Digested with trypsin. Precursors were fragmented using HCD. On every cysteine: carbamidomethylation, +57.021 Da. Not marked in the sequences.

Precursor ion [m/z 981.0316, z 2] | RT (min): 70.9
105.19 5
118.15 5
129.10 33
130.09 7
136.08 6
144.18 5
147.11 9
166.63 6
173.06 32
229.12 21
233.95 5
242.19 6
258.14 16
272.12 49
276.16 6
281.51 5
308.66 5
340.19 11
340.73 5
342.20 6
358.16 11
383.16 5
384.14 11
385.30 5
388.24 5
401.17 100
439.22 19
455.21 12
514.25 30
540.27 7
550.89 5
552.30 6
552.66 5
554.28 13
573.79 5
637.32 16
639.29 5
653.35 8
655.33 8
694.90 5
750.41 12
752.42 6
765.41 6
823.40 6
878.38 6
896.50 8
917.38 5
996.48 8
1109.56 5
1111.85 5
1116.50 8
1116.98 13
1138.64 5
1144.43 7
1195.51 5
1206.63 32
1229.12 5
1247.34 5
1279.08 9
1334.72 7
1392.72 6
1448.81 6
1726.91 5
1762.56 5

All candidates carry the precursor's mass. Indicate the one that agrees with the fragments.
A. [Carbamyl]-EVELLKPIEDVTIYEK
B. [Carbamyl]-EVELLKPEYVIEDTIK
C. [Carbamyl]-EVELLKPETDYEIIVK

Option A, [Carbamyl]-EVELLKPIEDVTIYEK. Per candidate, the matched b and y ions number 14 for A, 8 for B and 8 for C.

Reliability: 99%
Assignments:
147.11 → y1
276.16 → y2
439.22 → y3
552.30 → y4
653.35 → y5
752.42 → y6
996.48 → y8
1109.56 → y9
1206.63 → y10
1334.72 → y11
173.06 → b1
272.12 → b2
401.17 → b3
514.25 → b4
129.10 → y1-H2O
130.09 → y1-NH3
258.14 → y2-H2O
383.16 → b3-H2O
1392.72 → b12-NH3
229.12 → VE internal
242.19 → LK internal
340.19 → PIE internal
342.20 → VEL internal
358.16 → IED internal
455.21 → PIED internal
554.28 → PIEDV internal
655.33 → PIEDVT internal
136.08 → immonium Y